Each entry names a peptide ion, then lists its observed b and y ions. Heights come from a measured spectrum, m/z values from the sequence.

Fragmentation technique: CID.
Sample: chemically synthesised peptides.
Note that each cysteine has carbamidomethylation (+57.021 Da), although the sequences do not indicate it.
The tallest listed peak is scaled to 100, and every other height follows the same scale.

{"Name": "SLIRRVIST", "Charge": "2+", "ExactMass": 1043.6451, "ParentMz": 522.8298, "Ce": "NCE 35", "ms2": [[201.123, 18.7, "b2"], [207.098, 15.7, "y2"], [288.179, 0.3, "y5++"], [313.708, 45.4, "b5++"], [314.207, 45.4, "b3"], [320.182, 1.8, "y3"], [363.243, 31.5, "b6++"], [366.230, 3.2, "y6++"], [419.785, 33.9, "b7++"], [422.772, 8.8, "y7++"], [463.301, 100.0, "b8++"], [470.309, 10.9, "b4"], [479.314, 4.4, "y8++"], [575.351, 19.3, "y5"], [626.410, 6.2, "b5"], [725.478, 1.4, "b6"], [731.452, 1.5, "y6"], [838.562, 0.9, "b7"], [844.536, 0.7, "y7"], [925.594, 2.7, "b8"]]}

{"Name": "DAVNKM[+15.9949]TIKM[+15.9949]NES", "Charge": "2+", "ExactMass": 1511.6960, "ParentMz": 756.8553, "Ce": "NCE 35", "ms2": [[235.092, 1.3, "y2"], [286.140, 9.0, "b3"], [349.135, 4.6, "y3"], [369.179, 0.4, "y6++"], [400.183, 7.2, "b4"], [445.226, 0.1, "b8++"], [493.220, 1.4, "y8++"], [496.171, 17.6, "y4"], [509.273, 3.4, "b9++"], [528.278, 9.2, "b5"], [557.268, 9.1, "y9++"], [582.791, 26.7, "b10++"], [614.289, 43.4, "y10++"], [624.266, 72.3, "y5"], [639.813, 23.3, "b11++"], [663.823, 37.2, "y11++"], [675.313, 19.3, "b6"], [699.342, 100.0, "y12++"], [704.334, 78.7, "b12++"], [737.350, 16.5, "y6"], [776.361, 9.7, "b7"], [838.398, 20.4, "y7"], [889.445, 74.3, "b8"], [985.433, 28.4, "y8"], [1017.540, 28.6, "b9"], [1113.528, 11.5, "y9"], [1164.575, 10.5, "b10"], [1227.571, 12.0, "y10"], [1278.618, 1.0, "b11"], [1326.639, 0.6, "y11"]]}

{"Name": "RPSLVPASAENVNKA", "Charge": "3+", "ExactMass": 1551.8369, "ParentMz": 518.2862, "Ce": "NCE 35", "ms2": [[166.600, 0.2, "y3++"], [171.100, 0.2, "b3++"], [216.134, 0.4, "y4++"], [218.150, 5.3, "y2"], [254.161, 0.8, "b2"], [273.156, 0.5, "y5++"], [277.176, 5.2, "b5++"], [325.703, 6.3, "b6++"], [332.193, 13.6, "y3"], [337.677, 2.4, "y6++"], [341.193, 0.8, "b3"], [361.221, 8.8, "b7++"], [373.196, 5.8, "y7++"], [404.737, 17.7, "b8++"], [416.712, 9.7, "y8++"], [431.261, 34.9, "y4"], [440.256, 20.4, "b9++"], [452.230, 1.4, "y9++"], [454.277, 9.7, "b4"], [500.757, 36.2, "y10++"], [504.777, 34.4, "b10++"], [545.304, 12.7, "y5"], [550.291, 1.7, "y11++"], [553.346, 52.1, "b5"], [561.799, 12.8, "b11++"], [606.833, 0.5, "y12++"], [611.333, 43.9, "b12++"], [650.349, 1.6, "y13++"], [650.398, 1.6, "b6"], [668.354, 22.4, "b13++"], [674.347, 14.3, "y6"], [721.436, 10.2, "b7"], [732.402, 100.0, "b14++"], [745.384, 5.0, "y7"], [808.468, 5.2, "b8"], [832.416, 5.8, "y8"], [879.505, 2.7, "b9"], [903.453, 1.8, "y9"], [1000.506, 1.5, "y10"], [1008.547, 0.7, "b10"], [1099.574, 0.2, "y11"], [1122.590, 0.1, "b11"], [1221.659, 0.1, "b12"], [1335.702, 0.1, "b13"]]}

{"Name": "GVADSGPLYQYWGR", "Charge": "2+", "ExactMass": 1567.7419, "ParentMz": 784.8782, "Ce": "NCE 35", "ms2": [[228.134, 0.3, "b3"], [232.140, 10.5, "y2"], [343.161, 7.8, "b4"], [418.220, 36.0, "y3"], [430.193, 12.2, "b5"], [487.215, 20.3, "b6"], [493.248, 3.4, "y7++"], [541.775, 12.8, "y8++"], [581.283, 78.7, "y4"], [584.267, 8.1, "b7"], [613.801, 13.5, "y10++"], [671.315, 33.4, "y11++"], [697.352, 43.8, "b8"], [706.833, 59.4, "y12++"], [709.342, 97.2, "y5"], [756.367, 19.6, "y13++"], [860.415, 36.5, "b9"], [872.405, 60.5, "y6"], [985.489, 5.5, "y7"], [988.473, 28.7, "b10"], [1082.542, 100.0, "y8"], [1139.563, 62.4, "y9"], [1151.537, 34.7, "b11"], [1226.595, 34.8, "y10"], [1337.616, 30.5, "b12"], [1341.622, 13.1, "y11"], [1394.638, 8.1, "b13"], [1412.659, 5.9, "y12"]]}

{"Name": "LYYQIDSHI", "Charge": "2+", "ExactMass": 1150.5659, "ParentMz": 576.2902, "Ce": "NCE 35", "ms2": [[236.114, 0.7, "y4++"], [269.161, 2.7, "y2"], [277.155, 28.7, "b2"], [356.193, 11.2, "y3"], [438.217, 18.6, "y7++"], [440.218, 7.9, "b3"], [471.220, 28.9, "y4"], [510.743, 39.6, "b8++"], [519.748, 27.4, "y8++"], [568.277, 54.7, "b4"], [584.304, 17.6, "y5"], [681.361, 14.2, "b5"], [712.362, 20.1, "y6"], [796.388, 7.1, "b6"], [875.426, 100.0, "y7"], [883.420, 2.2, "b7"], [1020.479, 4.8, "b8"], [1038.489, 6.9, "y8"]]}

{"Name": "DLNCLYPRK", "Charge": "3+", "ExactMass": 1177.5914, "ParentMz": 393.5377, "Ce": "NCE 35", "ms2": [[147.113, 0.5, "y1"], [229.118, 7.4, "b2"], [282.169, 5.7, "y4++"], [303.214, 0.3, "y2"], [338.711, 1.3, "y5++"], [343.161, 0.9, "b3"], [400.267, 1.5, "y3"], [418.726, 4.1, "y6++"], [475.747, 100.0, "y7++"], [503.192, 0.5, "b4"], [516.750, 0.6, "b8++"], [532.289, 2.6, "y8++"], [563.330, 0.5, "y4"], [616.276, 1.2, "b5"], [676.414, 0.4, "y5"], [779.339, 0.1, "b6"]]}

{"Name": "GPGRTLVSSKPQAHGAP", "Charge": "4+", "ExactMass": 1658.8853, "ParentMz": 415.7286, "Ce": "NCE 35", "ms2": [[155.081, 0.5, "b2"], [184.606, 0.1, "b4++"], [187.108, 1.5, "y2"], [212.103, 0.1, "b3"], [235.130, 0.3, "b5++"], [244.129, 0.3, "y3"], [269.149, 0.5, "y8+++"], [291.672, 4.6, "b6++"], [298.159, 0.1, "y9+++"], [327.170, 8.6, "y10+++"], [339.172, 0.3, "y7++"], [341.206, 4.8, "b7++"], [360.193, 3.7, "y11+++"], [368.204, 3.1, "b4"], [381.188, 0.5, "y4"], [384.722, 0.9, "b8++"], [397.888, 2.5, "y12+++"], [403.219, 1.3, "y8++"], [403.563, 1.3, "b12+++"], [427.242, 0.1, "b13+++"], [428.238, 0.5, "b9++"], [431.570, 0.2, "y13+++"], [446.735, 1.6, "y9++"], [452.225, 0.2, "y5"], [469.252, 0.9, "b5"], [472.928, 3.6, "b14+++"], [483.604, 0.7, "y14+++"], [490.251, 15.8, "y10++"], [491.936, 17.3, "b15+++"], [492.285, 17.3, "b10++"], [515.615, 100.0, "b16+++"], [534.962, 0.6, "y16+++"], [539.786, 14.8, "y11++"], [540.812, 2.1, "b11++"], [580.284, 0.1, "y6"], [582.336, 2.2, "b6"], [596.328, 0.3, "y12++"], [640.359, 0.5, "b13++"], [646.852, 0.1, "y13++"], [677.337, 0.7, "y7"], [681.404, 1.0, "b7"], [708.889, 0.1, "b14++"], [724.902, 0.1, "y14++"], [737.400, 0.2, "b15++"], [768.436, 0.2, "b8"], [772.918, 0.1, "b16++"], [805.432, 0.1, "y8"], [855.468, 0.2, "b9"], [892.464, 0.1, "y9"], [983.563, 0.1, "b10"]]}

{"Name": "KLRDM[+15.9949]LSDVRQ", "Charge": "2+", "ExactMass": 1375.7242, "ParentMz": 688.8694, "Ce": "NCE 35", "ms2": [[242.186, 9.7, "b2"], [303.178, 8.8, "y2"], [359.198, 5.5, "y6++"], [387.221, 6.5, "b6++"], [398.287, 10.1, "b3"], [402.246, 6.9, "y3"], [488.250, 18.6, "b8++"], [490.229, 26.3, "y8++"], [513.314, 13.7, "b4"], [517.273, 10.9, "y4"], [568.280, 19.2, "y9++"], [604.305, 25.3, "y5"], [615.835, 100.0, "b10++"], [624.822, 65.9, "y10++"], [717.389, 5.6, "y6"], [773.434, 9.3, "b6"], [860.466, 16.2, "b7"], [864.424, 27.0, "y7"], [975.493, 12.6, "b8"], [979.451, 5.4, "y8"], [1074.561, 0.7, "b9"], [1135.552, 29.7, "y9"], [1230.662, 53.4, "b10"], [1248.636, 6.9, "y10"]]}

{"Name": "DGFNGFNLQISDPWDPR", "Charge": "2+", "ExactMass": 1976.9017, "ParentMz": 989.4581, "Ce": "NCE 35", "ms2": [[320.124, 0.6, "b3"], [387.199, 3.8, "y3"], [434.167, 0.9, "b4"], [491.188, 0.8, "b5"], [493.241, 0.2, "y8++"], [557.270, 0.9, "y9++"], [573.278, 1.1, "y4"], [638.257, 3.4, "b6"], [670.331, 100.0, "y5"], [744.367, 0.3, "y12++"], [752.300, 3.9, "b7"], [772.878, 1.6, "y13++"], [785.358, 26.8, "y6"], [829.900, 10.3, "y14++"], [865.384, 14.1, "b8"], [872.390, 73.6, "y7"], [931.945, 3.1, "y16++"], [993.442, 2.0, "b9"], [1106.526, 31.3, "b10"], [1113.532, 30.5, "y9"], [1193.559, 11.7, "b11"], [1226.616, 13.1, "y10"], [1308.585, 59.4, "b12"], [1340.659, 21.2, "y11"], [1405.638, 1.0, "b13"], [1487.728, 3.2, "y12"], [1544.749, 7.8, "y13"], [1591.718, 9.2, "b14"], [1658.792, 0.4, "y14"], [1706.745, 53.2, "b15"], [1803.797, 0.6, "b16"]]}

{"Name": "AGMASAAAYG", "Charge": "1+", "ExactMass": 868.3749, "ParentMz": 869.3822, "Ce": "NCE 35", "ms2": [[310.140, 0.3, "y3"], [331.143, 0.1, "b4"], [381.177, 0.1, "y4"], [418.175, 2.6, "b5"], [452.214, 1.3, "y5"], [489.213, 4.8, "b6"], [539.246, 0.8, "y6"], [560.250, 12.5, "b7"], [610.283, 0.4, "y7"], [631.287, 49.5, "b8"], [741.324, 0.8, "y8"], [794.350, 100.0, "b9"], [798.345, 0.6, "y9"]]}

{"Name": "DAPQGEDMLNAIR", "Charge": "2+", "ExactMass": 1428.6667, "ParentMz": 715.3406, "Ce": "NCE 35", "ms2": [[284.124, 0.1, "b3"], [288.203, 1.2, "y2"], [359.207, 1.5, "y6++"], [359.240, 1.5, "y3"], [412.183, 1.2, "b4"], [469.204, 0.5, "b5"], [473.283, 4.6, "y4"], [481.242, 0.3, "y8++"], [573.782, 0.1, "y10++"], [586.367, 2.0, "y5"], [598.247, 2.1, "b6"], [622.309, 100.0, "y11++"], [657.827, 2.0, "y12++"], [717.408, 0.1, "y6"], [832.435, 4.4, "y7"], [844.314, 1.1, "b8"], [957.398, 2.8, "b9"], [961.477, 1.5, "y8"], [1018.499, 5.9, "y9"], [1071.441, 1.4, "b10"], [1142.478, 1.4, "b11"], [1146.557, 0.7, "y10"], [1243.610, 0.6, "y11"], [1255.562, 2.7, "b12"], [1314.647, 0.1, "y12"]]}

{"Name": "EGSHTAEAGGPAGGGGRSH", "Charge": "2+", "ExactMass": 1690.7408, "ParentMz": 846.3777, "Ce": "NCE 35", "ms2": [[243.109, 1.1, "y2"], [399.210, 4.2, "y3"], [411.162, 7.2, "b4"], [420.678, 3.3, "b9++"], [449.188, 1.6, "b10++"], [456.231, 9.6, "y4"], [490.736, 2.4, "y12++"], [512.210, 13.1, "b5"], [513.253, 10.5, "y5"], [533.233, 3.2, "b12++"], [555.258, 5.4, "y13++"], [561.744, 1.1, "b13++"], [570.274, 22.1, "y6"], [583.247, 16.9, "b6"], [627.296, 56.8, "y7"], [698.333, 8.9, "y8"], [712.290, 30.2, "b7"], [725.327, 4.2, "b17++"], [753.346, 11.8, "y17++"], [768.843, 95.4, "b18++"], [781.856, 52.9, "y18++"], [783.327, 50.2, "b8"], [795.386, 46.3, "y9"], [840.348, 13.0, "b9"], [852.407, 11.2, "y10"], [897.370, 25.6, "b10"], [909.429, 100.0, "y11"], [980.466, 96.4, "y12"], [1065.460, 18.9, "b12"], [1109.508, 62.9, "y13"], [1122.481, 12.5, "b13"], [1179.503, 7.4, "b14"], [1180.545, 50.4, "y14"], [1236.524, 2.9, "b15"], [1281.593, 45.0, "y15"], [1293.545, 4.0, "b16"], [1449.646, 10.0, "b17"], [1536.679, 7.8, "b18"]]}

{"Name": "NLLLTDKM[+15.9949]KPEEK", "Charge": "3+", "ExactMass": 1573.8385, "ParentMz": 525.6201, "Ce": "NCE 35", "ms2": [[203.103, 0.1, "y3++"], [228.134, 7.6, "b2"], [251.629, 0.1, "y4++"], [276.155, 6.6, "y2"], [341.218, 10.3, "b3"], [389.194, 0.7, "y6++"], [405.198, 0.3, "y3"], [453.242, 8.3, "y7++"], [454.302, 3.4, "b4"], [473.257, 0.5, "b8++"], [502.251, 3.6, "y4"], [510.755, 4.7, "y8++"], [537.305, 1.0, "b9++"], [555.350, 0.6, "b5"], [561.279, 8.5, "y9++"], [585.831, 3.3, "b10++"], [617.821, 21.8, "y10++"], [630.346, 0.8, "y5"], [650.352, 16.5, "b11++"], [670.377, 2.4, "b6"], [674.363, 100.0, "y11++"], [714.874, 3.3, "b12++"], [730.905, 3.1, "y12++"], [777.381, 0.5, "y6"], [798.472, 0.4, "b7"], [905.476, 0.4, "y7"], [945.507, 0.4, "b8"], [1020.503, 0.1, "y8"], [1073.602, 0.4, "b9"], [1121.551, 0.1, "y9"]]}